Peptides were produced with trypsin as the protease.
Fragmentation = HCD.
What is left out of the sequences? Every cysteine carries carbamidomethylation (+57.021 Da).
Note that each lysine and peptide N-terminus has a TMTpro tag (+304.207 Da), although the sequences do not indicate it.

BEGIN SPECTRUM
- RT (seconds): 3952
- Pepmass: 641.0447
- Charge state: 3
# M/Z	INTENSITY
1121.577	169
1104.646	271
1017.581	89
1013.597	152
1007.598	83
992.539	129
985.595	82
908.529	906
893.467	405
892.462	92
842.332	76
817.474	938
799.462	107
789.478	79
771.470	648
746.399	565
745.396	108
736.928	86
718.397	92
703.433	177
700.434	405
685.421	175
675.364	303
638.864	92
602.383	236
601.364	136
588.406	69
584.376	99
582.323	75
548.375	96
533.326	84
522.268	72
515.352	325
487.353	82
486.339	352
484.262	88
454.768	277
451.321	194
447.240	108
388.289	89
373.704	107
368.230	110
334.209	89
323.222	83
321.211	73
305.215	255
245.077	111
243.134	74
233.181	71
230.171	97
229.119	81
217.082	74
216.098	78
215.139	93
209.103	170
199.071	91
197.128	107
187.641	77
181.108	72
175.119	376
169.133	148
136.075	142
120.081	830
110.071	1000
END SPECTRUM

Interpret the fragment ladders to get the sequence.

A neutral mass of 1920.112 Da follows from the precursor at m/z 641.0447 with charge 3+.

Reading the y ions from the C-terminus, with water plus a proton (19.018) as the start:
y1 175.119: +156.101 = R
y? 486.339: +311.220 = a gap that this step does not resolve
y? 601.364: +115.025 = D
y? 700.434: +99.070 = V
y? 771.470: +71.036 = A
y? 908.529: +137.059 = H
y? 1007.598: +99.069 = V
y? 1104.646: +97.048 = P
MH+ minus the last y ion: 816.47 = a gap that this step does not resolve

b series, reading in from the N-terminus, initial value a proton (1.007):
b2 515.352: +514.345 = a gap that could be L/I + P, after taking off the terminal +304.21
b3 602.383: +87.031 = S
b4 703.433: +101.050 = T
b5 817.474: +114.041 = N
b7 1013.597: +196.123 = a gap that could be P + V

Combined: {514.345}STNPVHAVD{311.220}R. These steps give only the mass of each gap.

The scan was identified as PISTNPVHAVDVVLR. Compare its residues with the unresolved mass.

Gap 514.345 -> [TMTpro]-PI (514.344)
Gap 311.220 -> VVL (311.221)
Peptide mass: 1920.112 Da (calculated).

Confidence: 0.99
Fragment ions: 110.07 immonium H, 169.13 int. PV-CO, 175.12 y1+, 181.11 int. HA-CO, 197.13 int. PV, 209.10 int. HA, 216.10 int. TN, 305.22 whole tag, 454.77 y8++, 486.34 y4+, 487.35 a2+, 515.35 b2+, 584.38 b3-H2O+, 601.36 y5+, 602.38 b3+, 685.42 b4-H2O+, 700.43 y6+, 703.43 b4+, 718.40 b11++, 771.47 y7+, 789.48 a5+, 799.46 b5-H2O+, 817.47 b5+, 908.53 y8+, 985.60 a7+, 1007.60 y9+, 1013.60 b7+, 1104.65 y10+